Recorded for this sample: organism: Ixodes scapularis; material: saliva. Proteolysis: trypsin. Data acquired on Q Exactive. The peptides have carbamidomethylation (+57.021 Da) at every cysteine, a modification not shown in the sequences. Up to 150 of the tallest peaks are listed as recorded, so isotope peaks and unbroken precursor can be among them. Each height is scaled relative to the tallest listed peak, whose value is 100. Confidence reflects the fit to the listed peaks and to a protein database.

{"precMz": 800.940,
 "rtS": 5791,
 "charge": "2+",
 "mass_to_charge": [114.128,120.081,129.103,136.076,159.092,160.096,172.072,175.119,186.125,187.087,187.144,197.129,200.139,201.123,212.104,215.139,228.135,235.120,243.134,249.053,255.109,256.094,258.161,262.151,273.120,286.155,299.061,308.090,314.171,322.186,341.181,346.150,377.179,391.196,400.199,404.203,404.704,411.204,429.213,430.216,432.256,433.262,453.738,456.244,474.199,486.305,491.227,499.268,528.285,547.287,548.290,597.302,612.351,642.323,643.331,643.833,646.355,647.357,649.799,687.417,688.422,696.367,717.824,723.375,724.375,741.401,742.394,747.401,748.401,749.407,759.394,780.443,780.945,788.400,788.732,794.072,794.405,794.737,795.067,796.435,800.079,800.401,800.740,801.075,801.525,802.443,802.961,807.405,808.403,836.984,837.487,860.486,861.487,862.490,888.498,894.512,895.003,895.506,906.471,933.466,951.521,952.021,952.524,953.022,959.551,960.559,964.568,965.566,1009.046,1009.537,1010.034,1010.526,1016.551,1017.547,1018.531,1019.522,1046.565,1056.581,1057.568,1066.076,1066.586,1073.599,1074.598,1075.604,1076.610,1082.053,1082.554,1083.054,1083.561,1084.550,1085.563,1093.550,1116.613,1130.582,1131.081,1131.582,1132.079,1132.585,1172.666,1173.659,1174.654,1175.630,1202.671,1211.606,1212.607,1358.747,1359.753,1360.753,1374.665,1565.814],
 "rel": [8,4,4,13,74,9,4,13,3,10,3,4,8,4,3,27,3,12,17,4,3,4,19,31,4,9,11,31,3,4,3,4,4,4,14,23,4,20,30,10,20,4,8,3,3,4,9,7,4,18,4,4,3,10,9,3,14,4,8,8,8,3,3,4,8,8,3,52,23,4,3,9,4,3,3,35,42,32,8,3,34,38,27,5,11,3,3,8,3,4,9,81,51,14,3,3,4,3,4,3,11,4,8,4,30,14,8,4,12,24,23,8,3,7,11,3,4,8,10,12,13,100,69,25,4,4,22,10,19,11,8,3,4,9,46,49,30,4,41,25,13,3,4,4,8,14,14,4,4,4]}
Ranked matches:
1. EIWVNVLTVDSVAR: confident
Modified residues: none | Matched intensity: 48% | Cleavages seen: 10 of 13 | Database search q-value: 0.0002 | Precursor neutral mass: 1599.865 Da | Stretches of unproven order: E1-I2, S11-A13
Annotated peaks: 1073.599 = y10, 860.486 = y8, 159.092 = immonium W, 1074.598 = y10 iso1, 747.401 = y7, 861.487 = y8 iso1, 1172.666 = y11, 429.213 = b3, 959.551 = y9, 215.139 = a2, 1075.604 = y10 iso2, 1173.659 = y11 iso1, 748.401 = y7 iso1, 432.256 = y4, 411.204 = b3-H2O, 258.161 = int(WV-CO), 547.287 = y5, 243.134 = b2, 646.355 = y6, 1358.747 = y12, 862.490 = y8 iso2, 400.199 = int(WVN), 960.559 = y9 iso1, 1359.753 = y12 iso1, 175.119 = y1, 1174.654 = y11 iso2, 430.216 = b3 iso1, 642.323 = b5, 286.155 = int(WV), 160.096 = immonium W iso1, 741.401 = b6, 724.375 = b6-NH3, 1056.581 = y10-NH3, 499.268 = int(WVNV), 201.123 = int(TV), 528.285 = b4, 723.375 = b6-H2O, 749.407 = y7 iso2, 1360.753 = y12 iso2, 548.290 = y5 iso1, 647.357 = y6 iso1, 1076.610 = y10 iso3, 433.262 = y4 iso1